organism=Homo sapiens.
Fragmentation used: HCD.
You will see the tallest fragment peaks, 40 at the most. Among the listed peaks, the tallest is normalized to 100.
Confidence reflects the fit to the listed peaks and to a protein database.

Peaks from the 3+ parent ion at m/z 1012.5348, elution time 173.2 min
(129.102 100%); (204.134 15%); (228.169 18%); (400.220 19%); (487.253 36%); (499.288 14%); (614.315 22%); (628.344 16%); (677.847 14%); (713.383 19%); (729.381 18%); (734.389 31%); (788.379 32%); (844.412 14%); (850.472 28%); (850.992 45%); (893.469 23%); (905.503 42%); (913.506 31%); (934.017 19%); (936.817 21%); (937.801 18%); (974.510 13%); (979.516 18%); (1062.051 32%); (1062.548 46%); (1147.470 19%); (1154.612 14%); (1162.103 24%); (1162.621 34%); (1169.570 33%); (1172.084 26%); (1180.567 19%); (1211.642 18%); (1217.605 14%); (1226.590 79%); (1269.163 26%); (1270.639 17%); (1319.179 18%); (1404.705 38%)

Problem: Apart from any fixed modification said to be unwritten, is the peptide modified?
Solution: No modification to report.

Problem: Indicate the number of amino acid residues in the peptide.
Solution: Residue count: 29.

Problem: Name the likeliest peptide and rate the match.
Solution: VKGDVDVSLPKVESDLKGPEVDIEGPEGK
Confidence: confident

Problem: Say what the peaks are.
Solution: 129.102 y1-H2O; 204.134 y2; 228.169 b2; 400.220 b4; 487.253 y5; 499.288 b5; 614.315 b6; 677.847 y13^2; 713.383 b7; 729.381 y7; 734.389 y14^2; 844.412 y8; 905.503 b17^2; 913.506 b9; 934.017 b18^2; 936.817 y27^3; 979.516 y28^3; 1062.051 y20^2; 1062.548 y20^2 M+1; 1162.103 y22^2; 1169.570 y11; 1211.642 y23^2; 1226.590 y12; 1269.163 y24^2; 1404.705 y27^2